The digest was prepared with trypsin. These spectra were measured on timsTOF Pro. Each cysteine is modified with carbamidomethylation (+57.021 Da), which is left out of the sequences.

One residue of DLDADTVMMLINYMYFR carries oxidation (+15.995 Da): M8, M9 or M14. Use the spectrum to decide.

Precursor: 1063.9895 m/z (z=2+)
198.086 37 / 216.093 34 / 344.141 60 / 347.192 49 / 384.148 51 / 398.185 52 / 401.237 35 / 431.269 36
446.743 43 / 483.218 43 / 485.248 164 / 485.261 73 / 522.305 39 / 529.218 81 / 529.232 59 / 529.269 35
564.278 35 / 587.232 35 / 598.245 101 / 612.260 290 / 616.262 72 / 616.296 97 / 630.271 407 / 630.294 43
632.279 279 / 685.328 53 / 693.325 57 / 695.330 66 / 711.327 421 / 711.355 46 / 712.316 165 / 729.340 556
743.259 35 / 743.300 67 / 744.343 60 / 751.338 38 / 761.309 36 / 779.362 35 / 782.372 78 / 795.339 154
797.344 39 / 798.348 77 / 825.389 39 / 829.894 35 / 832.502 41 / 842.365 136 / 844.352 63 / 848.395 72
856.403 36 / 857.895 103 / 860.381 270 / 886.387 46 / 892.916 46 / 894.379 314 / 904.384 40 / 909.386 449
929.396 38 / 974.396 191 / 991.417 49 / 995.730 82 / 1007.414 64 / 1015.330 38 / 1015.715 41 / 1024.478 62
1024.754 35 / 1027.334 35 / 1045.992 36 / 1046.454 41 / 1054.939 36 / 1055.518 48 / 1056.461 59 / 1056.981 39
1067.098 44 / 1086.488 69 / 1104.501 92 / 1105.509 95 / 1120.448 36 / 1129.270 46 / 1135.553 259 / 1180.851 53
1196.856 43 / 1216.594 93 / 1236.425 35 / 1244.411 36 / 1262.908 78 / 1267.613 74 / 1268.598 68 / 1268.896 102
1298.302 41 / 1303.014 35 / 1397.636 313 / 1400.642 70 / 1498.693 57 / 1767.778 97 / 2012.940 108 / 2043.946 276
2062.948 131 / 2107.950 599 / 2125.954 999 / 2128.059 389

The ions y4 at 632.279, y6 at 909.386 and y8 at 1135.553 fit M14 and not M9. With the modification on M14 there is a fit to y4 at 632.279, y6 at 909.386 and y8 at 1135.553; with it on M8 there is not. The peptide is DLDADTVMMLINYM(ox)YFR, with the modification on M14.

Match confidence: very likely, 90%
Fragment annotation:
- 485.248: y3 +YFR
- 632.279: y4 +M(ox)
- 795.339: y5 +Y
- 909.386: y6 +N
- 1135.553: y8 +LI
- 1397.636: y10 +MM
- 344.141: b3 +DLD
- 848.395: y13-NH3(2+)
- 712.316: b7-H2O
- 974.396: b9-H2O